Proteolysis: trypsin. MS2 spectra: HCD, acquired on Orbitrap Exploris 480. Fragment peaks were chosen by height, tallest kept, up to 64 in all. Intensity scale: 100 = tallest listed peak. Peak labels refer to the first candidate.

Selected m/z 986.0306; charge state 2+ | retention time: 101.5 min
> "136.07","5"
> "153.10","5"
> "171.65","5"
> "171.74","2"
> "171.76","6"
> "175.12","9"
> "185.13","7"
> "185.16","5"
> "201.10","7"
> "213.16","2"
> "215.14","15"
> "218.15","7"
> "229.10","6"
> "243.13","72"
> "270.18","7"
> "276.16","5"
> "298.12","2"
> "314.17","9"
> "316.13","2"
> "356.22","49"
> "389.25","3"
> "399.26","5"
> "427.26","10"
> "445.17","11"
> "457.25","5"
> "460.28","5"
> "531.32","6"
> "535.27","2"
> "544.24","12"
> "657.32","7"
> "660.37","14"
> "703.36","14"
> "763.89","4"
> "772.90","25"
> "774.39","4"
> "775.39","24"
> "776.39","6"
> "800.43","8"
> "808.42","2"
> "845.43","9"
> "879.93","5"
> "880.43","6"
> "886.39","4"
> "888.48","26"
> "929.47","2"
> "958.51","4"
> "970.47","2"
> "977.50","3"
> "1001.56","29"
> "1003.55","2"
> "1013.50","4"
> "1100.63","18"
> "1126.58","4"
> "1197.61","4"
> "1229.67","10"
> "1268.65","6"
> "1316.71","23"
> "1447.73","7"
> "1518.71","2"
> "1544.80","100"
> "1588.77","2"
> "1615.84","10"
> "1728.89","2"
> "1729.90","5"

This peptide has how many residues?
Number of residues: 18.

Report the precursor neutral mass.
1970.047 Da, i.e. (m/z − 1.00728) × 2.

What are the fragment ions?
  175.12 y1
  276.16 y2
  389.25 y3
  460.28 y4
  531.32 y5
  660.37 y6
  775.39 y7
  888.48 y8
  1001.56 y9
  1100.63 y10
  1229.67 y11
  1316.71 y12
  1447.73 y13
  1544.80 y14
  772.90 y14++
  1615.84 y15
  808.42 y15++
  243.13 b2
  356.22 b3
  427.26 b4
  763.89 y14-H2O++
  215.14 a2
  399.26 a4
  185.13 internal LA
  185.16 internal VI-CO
  201.10 internal PM-CO
  213.16 internal VI
  229.10 internal PM
  314.17 internal ELA
  445.17 internal PMSE
  544.24 internal PMSEV

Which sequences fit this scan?
IELAPMSEVILDEAAITR (very high)

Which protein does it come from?
Transcription-repair-coupling factor (mfd, A1B8N3), residues 203 to 220.

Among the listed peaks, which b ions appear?
b2, b3 and b4.